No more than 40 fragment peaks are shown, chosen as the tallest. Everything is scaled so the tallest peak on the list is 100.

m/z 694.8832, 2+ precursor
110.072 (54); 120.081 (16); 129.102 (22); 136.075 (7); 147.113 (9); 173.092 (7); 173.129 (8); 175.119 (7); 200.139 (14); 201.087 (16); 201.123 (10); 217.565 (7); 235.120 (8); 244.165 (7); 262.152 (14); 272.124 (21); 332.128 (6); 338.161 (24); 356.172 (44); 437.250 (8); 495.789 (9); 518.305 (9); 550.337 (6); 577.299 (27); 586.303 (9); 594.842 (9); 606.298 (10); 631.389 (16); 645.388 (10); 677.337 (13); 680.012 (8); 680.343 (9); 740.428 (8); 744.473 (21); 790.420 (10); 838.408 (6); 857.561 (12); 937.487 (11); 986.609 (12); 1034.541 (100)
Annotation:
y1: 147.11
y4: 518.31
y5: 631.39
y6: 744.47
y7: 857.56
y10²⁺: 594.84
b2: 201.09
b3: 272.12
y1-H2O: 129.10
a2: 173.09
internal EAM: 332.13
Call: AEAMEILLSRQK
Assignment confidence: very strong
Lower-ranked matches: none
Chemical formula: C59H105N17O19S; Calculated mass: 1387.7493 Da; Share of listed intensity explained: 24%; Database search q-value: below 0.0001; Source protein: Spermatogenesis-associated serine-rich protein 2 (Spats2, Q8K1N4); Protein positions: 297-308; Precursor neutral mass: 1387.752 Da; Order not fixed by the main ion series: A1-E2, M4-E5, S9-Q11
Likely interfering peptide: AFHPFIAGPYNR [z=2] - y1 175.12, b3 356.17, y5 606.30, y6 677.34, y7 790.42, y8 937.49, y9 1034.54

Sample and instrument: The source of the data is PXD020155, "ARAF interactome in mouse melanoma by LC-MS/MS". Sample source (organism): Mus musculus. Sample details: strain: NRAS-mutated mouse melanoma cells; material: cultured melanoma cells; medium: HAM F-12 with 10% fetal bovine serum; extract: anti-ARAF immunoprecipitation, on-bead tryptic digest. Digestion enzyme: trypsin. These are HCD spectra acquired on Q Exactive HF-X.